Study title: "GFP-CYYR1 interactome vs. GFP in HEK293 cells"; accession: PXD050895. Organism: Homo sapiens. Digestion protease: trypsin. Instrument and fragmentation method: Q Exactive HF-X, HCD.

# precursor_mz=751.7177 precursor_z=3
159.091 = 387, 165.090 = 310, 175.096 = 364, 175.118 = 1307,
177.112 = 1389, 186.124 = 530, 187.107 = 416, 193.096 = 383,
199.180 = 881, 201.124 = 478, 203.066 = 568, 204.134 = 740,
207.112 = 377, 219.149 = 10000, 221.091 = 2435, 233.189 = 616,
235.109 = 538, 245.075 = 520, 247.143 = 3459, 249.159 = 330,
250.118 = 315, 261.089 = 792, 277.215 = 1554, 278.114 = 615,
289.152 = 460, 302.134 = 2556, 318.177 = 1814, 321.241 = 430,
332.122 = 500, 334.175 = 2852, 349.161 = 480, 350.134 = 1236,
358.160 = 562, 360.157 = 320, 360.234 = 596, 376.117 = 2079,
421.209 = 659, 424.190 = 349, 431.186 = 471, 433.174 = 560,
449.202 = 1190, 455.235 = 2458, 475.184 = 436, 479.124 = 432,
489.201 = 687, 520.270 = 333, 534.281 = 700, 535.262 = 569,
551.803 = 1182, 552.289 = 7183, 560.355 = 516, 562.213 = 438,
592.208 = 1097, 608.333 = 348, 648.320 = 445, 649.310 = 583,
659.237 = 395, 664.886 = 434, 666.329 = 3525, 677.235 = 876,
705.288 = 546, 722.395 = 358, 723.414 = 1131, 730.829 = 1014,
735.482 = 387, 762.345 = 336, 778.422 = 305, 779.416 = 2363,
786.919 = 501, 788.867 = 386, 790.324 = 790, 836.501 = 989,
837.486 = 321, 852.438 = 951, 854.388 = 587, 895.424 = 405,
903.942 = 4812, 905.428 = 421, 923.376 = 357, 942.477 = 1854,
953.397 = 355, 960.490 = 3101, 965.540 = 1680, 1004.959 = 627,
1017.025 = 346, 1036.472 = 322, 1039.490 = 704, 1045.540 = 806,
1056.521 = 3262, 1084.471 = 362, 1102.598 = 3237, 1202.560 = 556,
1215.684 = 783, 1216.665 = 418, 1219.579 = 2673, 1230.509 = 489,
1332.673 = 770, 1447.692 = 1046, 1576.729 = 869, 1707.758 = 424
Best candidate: YGIICMEDLIHEIYTVGKR, 99%
Elemental formula: C101H161N25O29S2; Monoisotopic mass: 2252.1333 Da; Precursor mass error: -0.9 ppm; Bond coverage: 16 of 18; From protein: Large ribosomal subunit protein uL30 (RPL7, P18124); Protein positions: 182-200; Species: Homo sapiens; Neutral mass: 2252.131 Da; Order not shown by the fragments: T15-V16, G17-K18
Assignments:
  903.942 y15++
  1102.598 y9
  960.490 y16++
  334.175 b3
  221.091 b2
  376.117 internal MED
  965.540 y8
  175.118 y1
  551.803 y9++
  723.414 y6
  836.501 y7
  852.438 y14++
  1045.540 y18++
  1215.684 y10
  489.201 internal MEDL
  421.209 internal YTVG
  360.234 y3
  358.160 internal EDL
  560.355 y5
  786.919 y13++
  664.886 y11++
  479.124 internal CMED
  895.424 y15-NH3++
  193.096 a2
  722.395 y12++
  1017.025 y17++